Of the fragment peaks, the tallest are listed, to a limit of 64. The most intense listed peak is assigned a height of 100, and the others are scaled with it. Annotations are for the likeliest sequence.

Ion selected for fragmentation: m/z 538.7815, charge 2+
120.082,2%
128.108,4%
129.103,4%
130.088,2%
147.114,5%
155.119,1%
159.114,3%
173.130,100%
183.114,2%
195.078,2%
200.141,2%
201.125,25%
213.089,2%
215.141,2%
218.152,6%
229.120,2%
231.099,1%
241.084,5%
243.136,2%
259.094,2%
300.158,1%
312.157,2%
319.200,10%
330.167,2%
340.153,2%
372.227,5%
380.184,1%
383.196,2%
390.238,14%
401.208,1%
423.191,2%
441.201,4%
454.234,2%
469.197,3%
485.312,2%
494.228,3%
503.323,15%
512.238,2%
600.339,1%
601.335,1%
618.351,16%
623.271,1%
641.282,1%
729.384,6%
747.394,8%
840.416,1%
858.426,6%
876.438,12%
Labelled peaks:
- 173.130: a2
- 201.125: b2
- 618.351: y6
- 503.323: y5
- 390.238: y4
- 876.438: y8
- 319.200: y3
- 747.394: y7
- 729.384: y7-H2O
- 858.426: y8-H2O
- 218.152: y2
- 147.114: y1
- 372.227: y4-H2O
- 241.084: internal-EE-H2O
- 129.103: y1-H2O
- 441.201: b4-H2O
- 130.088: y1-NH3
- 312.157: b3-H2O
- 215.141: internal-LE-CO
- 330.167: b3
- 259.094: internal-EE
- 485.312: y5-H2O
- 183.114: b2-H2O
- 243.136: internal-LE
- 229.120: internal-N(deam)L
- 200.141: y2-H2O
- 600.339: y6-H2O
- 231.099: internal-EE-CO
- 401.208: internal-N(deam)LAT
- 300.158: internal-N(deam)LA
Call: SLEEN(deam)LATAK
Confidence in the match: very high
Modifications: deamidation on N5; Chemical formula: C45H77N11O19; Theoretical neutral mass: 1075.5397 Da; Matched intensity: 89%; Cleavages seen: 8 of 9; Organism: Homo sapiens; Precursor neutral mass: 1075.548 Da; Residues the ladder does not order: S1-L2

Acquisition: The origin of the sample is Homo sapiens. The enzyme used for digestion was trypsin. How were the ions fragmented? By HCD.